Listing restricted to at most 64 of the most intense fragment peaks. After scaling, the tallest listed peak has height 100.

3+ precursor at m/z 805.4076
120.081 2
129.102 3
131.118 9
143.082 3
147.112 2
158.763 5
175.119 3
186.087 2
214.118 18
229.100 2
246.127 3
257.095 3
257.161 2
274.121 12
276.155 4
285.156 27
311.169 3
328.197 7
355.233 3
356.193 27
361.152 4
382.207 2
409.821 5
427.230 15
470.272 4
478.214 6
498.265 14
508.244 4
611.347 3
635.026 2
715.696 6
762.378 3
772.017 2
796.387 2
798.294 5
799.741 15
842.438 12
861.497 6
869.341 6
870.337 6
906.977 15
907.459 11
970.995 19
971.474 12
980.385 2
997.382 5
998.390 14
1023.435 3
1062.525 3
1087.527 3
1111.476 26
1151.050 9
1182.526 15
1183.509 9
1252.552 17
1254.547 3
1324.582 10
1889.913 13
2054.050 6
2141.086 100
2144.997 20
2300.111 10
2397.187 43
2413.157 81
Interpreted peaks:
  175.119 y(1)
  246.127 a(2)
  274.121 b(2)
  361.152 b(3)
  498.265 int(QQQL)
  799.741 prec-NH3^3
  842.438 y(13)^2
  970.995 y(15)^2
  1062.525 y(17)-NH3^2
  1151.050 y(18)^2
  2054.050 y(16)
  2141.086 y(17)
Peptide: IC(+57.02)SLQEEQQQLREQNELIR, probability 90%
Mods: carbamidomethylation on C2
Theoretical neutral mass: 2413.2020 Da
Cleavages seen: 6 of 18
Source protein: RUN and FYVE domain-containing protein 1 (RUFY1, Q96T51)
Measured neutral mass: 2413.201 Da
Order not shown by the fragments: Q5-E6, E7-I18

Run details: The analysed material came from Homo sapiens. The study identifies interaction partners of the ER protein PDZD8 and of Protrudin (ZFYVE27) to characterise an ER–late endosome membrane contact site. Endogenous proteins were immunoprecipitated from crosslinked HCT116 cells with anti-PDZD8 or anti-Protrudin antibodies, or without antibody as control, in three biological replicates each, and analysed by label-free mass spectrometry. Experimental condition: strain: HCT116; material: cells; treatment: DSP crosslinking; extract: immunoprecipitation, on-bead tryptic digest. Digestion protease: trypsin. Recorded on Q Exactive Plus. Fragment peaks have been charge-reduced to 1+ wherever their charge could be determined.